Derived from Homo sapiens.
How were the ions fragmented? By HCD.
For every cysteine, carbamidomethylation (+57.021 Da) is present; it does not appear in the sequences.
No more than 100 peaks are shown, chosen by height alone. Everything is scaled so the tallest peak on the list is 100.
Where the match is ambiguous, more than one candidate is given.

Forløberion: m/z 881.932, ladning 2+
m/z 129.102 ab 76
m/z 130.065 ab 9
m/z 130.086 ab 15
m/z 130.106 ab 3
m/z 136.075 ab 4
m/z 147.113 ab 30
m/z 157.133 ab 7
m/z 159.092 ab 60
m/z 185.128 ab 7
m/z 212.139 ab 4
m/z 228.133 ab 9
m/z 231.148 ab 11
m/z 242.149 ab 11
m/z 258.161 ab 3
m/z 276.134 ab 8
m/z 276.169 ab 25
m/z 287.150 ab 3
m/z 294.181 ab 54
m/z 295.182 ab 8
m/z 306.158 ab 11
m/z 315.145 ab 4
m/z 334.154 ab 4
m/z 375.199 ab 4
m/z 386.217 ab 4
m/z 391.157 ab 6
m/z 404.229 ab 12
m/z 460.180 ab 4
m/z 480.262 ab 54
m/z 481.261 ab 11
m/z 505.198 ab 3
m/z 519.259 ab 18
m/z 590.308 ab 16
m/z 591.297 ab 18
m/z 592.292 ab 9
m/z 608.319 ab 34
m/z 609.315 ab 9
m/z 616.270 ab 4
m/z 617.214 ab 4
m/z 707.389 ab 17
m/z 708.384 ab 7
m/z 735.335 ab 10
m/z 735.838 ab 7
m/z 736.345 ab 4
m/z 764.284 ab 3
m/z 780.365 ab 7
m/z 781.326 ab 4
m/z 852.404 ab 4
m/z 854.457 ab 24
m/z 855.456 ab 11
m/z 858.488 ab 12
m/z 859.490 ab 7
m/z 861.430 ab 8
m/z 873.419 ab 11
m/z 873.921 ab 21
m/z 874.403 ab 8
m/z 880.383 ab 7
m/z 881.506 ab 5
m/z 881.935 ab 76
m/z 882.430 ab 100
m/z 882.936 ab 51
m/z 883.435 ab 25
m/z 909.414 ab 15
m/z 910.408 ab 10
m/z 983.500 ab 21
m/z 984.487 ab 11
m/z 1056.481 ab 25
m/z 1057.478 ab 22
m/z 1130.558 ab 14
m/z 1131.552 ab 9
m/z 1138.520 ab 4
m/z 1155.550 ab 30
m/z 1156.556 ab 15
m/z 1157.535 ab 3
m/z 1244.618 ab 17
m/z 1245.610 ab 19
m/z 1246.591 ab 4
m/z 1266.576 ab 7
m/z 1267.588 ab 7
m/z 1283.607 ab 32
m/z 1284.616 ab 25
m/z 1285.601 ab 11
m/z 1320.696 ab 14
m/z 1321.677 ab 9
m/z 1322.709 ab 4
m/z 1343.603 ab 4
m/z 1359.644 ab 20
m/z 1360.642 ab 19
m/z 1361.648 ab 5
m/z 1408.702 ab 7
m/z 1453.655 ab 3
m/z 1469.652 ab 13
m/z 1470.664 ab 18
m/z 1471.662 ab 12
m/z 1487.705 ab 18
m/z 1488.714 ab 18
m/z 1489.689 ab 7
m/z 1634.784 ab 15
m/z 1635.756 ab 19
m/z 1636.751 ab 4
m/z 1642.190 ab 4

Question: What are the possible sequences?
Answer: KFQDNFEFVQWFK
Certainty: 0.99
Could also be: n/a

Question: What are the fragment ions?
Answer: 129.102 = y1-H2O; 130.086 = y1-NH3; 130.106 = y1-H2O iso1; 147.113 = y1; 159.092 = Imm-W; 228.133 = int VQ; 258.161 = b2-H2O; 276.134 = int FQ; 276.169 = b2; 287.150 = int QW-CO; 294.181 = y2; 295.182 = y2 iso1; 306.158 = int WF-CO; 315.145 = int QW; 334.154 = int WF; 386.217 = b3-H2O; 404.229 = b3; 480.262 = y3; 481.261 = y3 iso1; 519.259 = b4; 590.308 = y4-H2O; 591.297 = y4-NH3; 608.319 = y4; 616.270 = b5-NH3; 707.389 = y5; 735.335 = b11²⁺; 735.838 = b11²⁺ iso1; 736.345 = b11²⁺ iso2; 780.365 = b6; 854.457 = y6; 855.456 = y6 iso1; 873.419 = precursor-NH3²⁺; 873.921 = precursor-NH3²⁺ iso1; 881.935 = precursor²⁺; 882.430 = precursor²⁺ iso1; 882.936 = precursor²⁺ iso2; 883.435 = precursor²⁺ iso3; 909.414 = b7; 983.500 = y7; 1056.481 = b8; 1057.478 = b8 iso1; 1130.558 = y8; 1131.552 = y8 iso1; 1138.520 = b9-NH3; 1155.550 = b9; 1156.556 = b9 iso1; 1244.618 = y9; 1266.576 = b10-NH3; 1267.588 = b10-NH3 iso1; 1283.607 = b10; 1284.616 = b10 iso1; 1359.644 = y10; 1360.642 = y10 iso1; 1361.648 = y10 iso2; 1470.664 = y11-NH3; 1471.662 = y11-NH3 iso1; 1487.705 = y11; 1488.714 = y11 iso1; 1634.784 = y12

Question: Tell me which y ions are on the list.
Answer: y1, y2, y3, y4, y5, y6, y7, y8, y9, y10, y11 and y12.

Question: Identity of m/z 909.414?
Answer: The peak at m/z 909.414 is assigned to b7, which represents the first 7 residues (KFQDNFE), charge 1+.